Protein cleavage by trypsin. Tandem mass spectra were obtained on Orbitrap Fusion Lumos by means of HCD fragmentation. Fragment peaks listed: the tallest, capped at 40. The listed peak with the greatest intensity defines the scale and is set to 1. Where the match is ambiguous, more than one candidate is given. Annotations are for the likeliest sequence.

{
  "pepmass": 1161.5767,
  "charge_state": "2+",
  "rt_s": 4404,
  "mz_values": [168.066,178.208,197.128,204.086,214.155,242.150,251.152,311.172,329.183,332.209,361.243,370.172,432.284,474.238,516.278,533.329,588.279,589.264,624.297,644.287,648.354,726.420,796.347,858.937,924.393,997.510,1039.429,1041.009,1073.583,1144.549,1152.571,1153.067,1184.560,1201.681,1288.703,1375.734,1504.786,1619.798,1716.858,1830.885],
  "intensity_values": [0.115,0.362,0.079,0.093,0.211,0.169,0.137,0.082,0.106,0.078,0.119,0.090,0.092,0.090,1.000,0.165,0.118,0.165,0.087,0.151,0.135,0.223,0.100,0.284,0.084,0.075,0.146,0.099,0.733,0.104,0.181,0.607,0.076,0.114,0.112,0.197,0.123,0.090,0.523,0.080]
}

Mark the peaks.
  361.243 y3
  432.284 y4
  533.329 y5
  648.354 y6
  1073.583 y10
  1201.681 y11
  1288.703 y12
  1375.734 y13
  1504.786 y14
  1619.798 y15
  1716.858 y16
  858.937 y16++
  1830.885 y17
  1041.009 y19++
  242.150 b2
  329.183 b3
  311.172 b3-H2O
  474.238 b4-H2O
  588.279 b5-H2O
  589.264 b5-NH3
  214.155 a2
  1152.571 precursor-H2O++
  1153.067 precursor-NH3++
  644.287 int PDESSK

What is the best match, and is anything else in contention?
- QLSYNPDESSKPNTIDTATLK - 99%

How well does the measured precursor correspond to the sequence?
Referenced to the computed m/z of 1161.5766, the error is +0.1 ppm.